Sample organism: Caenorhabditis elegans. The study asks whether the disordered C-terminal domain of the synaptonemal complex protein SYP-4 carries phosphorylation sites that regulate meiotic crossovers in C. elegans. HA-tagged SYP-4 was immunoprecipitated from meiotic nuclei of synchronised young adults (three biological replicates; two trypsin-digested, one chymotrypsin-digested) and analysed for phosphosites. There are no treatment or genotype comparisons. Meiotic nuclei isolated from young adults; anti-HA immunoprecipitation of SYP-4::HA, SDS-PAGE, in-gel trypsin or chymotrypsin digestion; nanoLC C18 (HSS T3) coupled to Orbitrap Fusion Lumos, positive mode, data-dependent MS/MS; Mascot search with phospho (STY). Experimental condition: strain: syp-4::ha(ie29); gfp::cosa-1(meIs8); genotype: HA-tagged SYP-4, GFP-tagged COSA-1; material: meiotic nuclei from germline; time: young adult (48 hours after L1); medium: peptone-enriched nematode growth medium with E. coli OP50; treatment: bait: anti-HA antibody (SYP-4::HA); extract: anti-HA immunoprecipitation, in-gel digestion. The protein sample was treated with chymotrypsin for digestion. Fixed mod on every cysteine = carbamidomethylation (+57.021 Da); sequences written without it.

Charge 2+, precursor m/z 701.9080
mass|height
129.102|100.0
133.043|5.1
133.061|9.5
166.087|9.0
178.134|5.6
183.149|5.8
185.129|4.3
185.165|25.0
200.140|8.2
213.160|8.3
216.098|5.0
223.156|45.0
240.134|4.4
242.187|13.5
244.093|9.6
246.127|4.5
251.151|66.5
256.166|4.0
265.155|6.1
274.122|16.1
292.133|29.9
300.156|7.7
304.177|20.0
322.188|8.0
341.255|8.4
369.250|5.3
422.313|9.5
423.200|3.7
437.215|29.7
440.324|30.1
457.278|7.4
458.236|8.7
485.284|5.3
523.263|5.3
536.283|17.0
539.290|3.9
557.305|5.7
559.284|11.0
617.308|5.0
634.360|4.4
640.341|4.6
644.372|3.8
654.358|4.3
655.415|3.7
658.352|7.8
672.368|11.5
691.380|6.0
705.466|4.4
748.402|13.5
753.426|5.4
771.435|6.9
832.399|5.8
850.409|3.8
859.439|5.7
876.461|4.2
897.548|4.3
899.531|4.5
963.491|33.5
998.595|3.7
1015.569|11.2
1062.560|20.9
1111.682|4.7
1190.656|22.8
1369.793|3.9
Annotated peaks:
- 292.133: y2 +CL
- 634.360: y5 +KTI
- 691.380: y6 +G
- 748.402: y7 +G
- 876.461: y8 +Q
- 963.491: y9 +S
- 1062.560: y10 +V
- 1190.656: y11 +K
- 213.160: b2 +VL
- 341.255: b3 +K
- 440.324: b4 +V
- 655.415: b6 +SQ
- 897.548: b9 +GGK
- 998.595: b10 +T
- 1111.682: b11 +I
- 274.122: y2-H2O
- 859.439: y8-NH3
- 422.313: b4-H2O
- 185.165: a2
- 133.043: imm(C(cam))
First choice: VLKVSQGGKTICL (prob. 99%)
Modifications: only the fixed ones | Theoretical neutral mass: 1401.8014 Da | Precursor error: +0.1 ppm | Matched intensity: 33% | Bond coverage: 10 of 12 | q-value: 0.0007 | Protein: Aspartic protease 4 (asp-4, Q21966) | Location: 358-370 | Taxon: Caenorhabditis elegans | Measured neutral mass: 1401.801 Da